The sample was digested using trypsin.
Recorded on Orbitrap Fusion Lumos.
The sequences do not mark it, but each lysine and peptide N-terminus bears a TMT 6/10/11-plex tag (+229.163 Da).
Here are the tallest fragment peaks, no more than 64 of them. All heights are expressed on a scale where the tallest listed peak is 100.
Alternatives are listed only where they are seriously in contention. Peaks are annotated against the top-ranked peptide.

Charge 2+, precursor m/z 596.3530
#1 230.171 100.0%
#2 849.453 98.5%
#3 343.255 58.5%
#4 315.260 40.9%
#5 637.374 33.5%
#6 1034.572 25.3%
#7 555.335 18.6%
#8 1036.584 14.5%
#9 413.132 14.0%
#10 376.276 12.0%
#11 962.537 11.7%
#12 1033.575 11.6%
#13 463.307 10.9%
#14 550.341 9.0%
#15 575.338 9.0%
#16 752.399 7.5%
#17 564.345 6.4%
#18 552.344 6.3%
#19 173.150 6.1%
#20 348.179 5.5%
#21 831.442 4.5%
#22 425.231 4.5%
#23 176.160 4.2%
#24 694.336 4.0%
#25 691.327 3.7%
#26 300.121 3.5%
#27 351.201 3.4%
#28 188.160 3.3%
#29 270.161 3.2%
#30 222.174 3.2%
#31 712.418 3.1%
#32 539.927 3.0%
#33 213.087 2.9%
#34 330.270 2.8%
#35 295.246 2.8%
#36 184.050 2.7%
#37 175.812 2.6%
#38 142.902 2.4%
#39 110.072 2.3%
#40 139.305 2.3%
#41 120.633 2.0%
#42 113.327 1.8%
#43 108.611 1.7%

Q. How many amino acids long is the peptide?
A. 7 residues.

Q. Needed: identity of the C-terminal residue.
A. Lysine, written K.

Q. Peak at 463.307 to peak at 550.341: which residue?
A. The peaks are 87.034 apart, matching serine (S) with residue mass 87.032.

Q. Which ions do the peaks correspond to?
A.
213.09	internal-PD
230.17	intact tag
300.12	internal-PDS
315.26	a1
343.26	b1
376.28	y1
425.23	y6^2
463.31	y2
550.34	y3
555.34	b3
637.37	y4
752.40	y5
831.44	y6-H2O
849.45	y6

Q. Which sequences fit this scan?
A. LPDSSSK
Estimated confidence: 99%

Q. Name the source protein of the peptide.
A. Polycystin family receptor for egg jelly (A0A8C0QNA1), residues 1788 to 1794 (other genes whose proteins hold it: 3).

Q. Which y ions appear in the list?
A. y1, y2, y3, y4, y5 and y6.

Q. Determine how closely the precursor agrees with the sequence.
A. By calculation the m/z is 596.3529, which means an error of +0.2 ppm.